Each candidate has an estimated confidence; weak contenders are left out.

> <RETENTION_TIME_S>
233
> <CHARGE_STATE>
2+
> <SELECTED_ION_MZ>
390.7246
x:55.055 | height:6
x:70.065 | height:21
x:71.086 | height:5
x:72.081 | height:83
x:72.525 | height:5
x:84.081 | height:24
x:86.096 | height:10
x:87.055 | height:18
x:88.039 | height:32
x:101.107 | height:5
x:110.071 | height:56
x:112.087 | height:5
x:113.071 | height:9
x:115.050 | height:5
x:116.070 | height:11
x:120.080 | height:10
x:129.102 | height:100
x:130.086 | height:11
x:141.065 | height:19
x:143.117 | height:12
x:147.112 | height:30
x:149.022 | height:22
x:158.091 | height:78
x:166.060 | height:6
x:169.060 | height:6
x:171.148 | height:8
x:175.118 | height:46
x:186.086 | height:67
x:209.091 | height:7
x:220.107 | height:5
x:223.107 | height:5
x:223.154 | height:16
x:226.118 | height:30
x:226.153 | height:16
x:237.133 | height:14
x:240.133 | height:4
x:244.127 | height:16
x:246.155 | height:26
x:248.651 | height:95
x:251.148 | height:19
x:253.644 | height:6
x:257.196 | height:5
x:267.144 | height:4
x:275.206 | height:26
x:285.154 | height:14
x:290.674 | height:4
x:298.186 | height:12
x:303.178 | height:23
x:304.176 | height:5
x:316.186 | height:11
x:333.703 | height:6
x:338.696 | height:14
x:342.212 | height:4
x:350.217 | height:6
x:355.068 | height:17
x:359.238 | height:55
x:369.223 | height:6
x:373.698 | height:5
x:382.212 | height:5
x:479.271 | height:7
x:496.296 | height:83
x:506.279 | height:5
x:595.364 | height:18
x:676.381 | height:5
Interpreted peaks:
- y1 +R, 175.118
- y2 +A, 246.155
- y3 +I, 359.238
- y4 +H, 496.296
- y4 2+, 248.651
- y5 +V, 595.364
- y5 2+, 298.186
- y6 2+ +A, 333.703
- b2 +NA, 186.086
- b3 +V, 285.154
- y3-NH3, 342.212
- y4-NH3, 479.271
- b2-NH3, 169.060
- b3-H2O, 267.144
- a1, 87.055
- a2, 158.091
- prec-NH3 2+, 382.212
- int(HI-CO), 223.154
- int(VH), 237.133
- int(HI), 251.148
- int(VHI), 350.217
- Imm-V, 72.081
- Imm-L/I, 86.096
- Imm-H, 110.071
- Imm-R-NH3, 112.087
Likeliest peptide: NAVHIAR
How sure: 0.99
Modified residues: none; Elemental formula: C33H57N13O9; Intensity explained: 58%; Bonds covered: 6 of 6; From protein: Pyruvate:ferredoxin oxidoreductase, beta subunit (porB, A0A0K2G8G1); Position in protein: 221-227; Residues whose order the peaks leave open: none

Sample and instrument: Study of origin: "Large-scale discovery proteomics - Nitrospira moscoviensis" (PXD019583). Biological source: Nitrospira moscoviensis. Conditions of this sample: run type: fraction series; strain: M-1; genome: NZ_CP011801.1; material: cells; medium: NOB mineral salts medium with nitrite; setting: membrane bioreactor, steady state; extract: soluble protein fraction, high pH reversed-phase fractionated; fraction: high pH fraction 2. The protease here was trypsin. Mass spectrometer used: Q Exactive.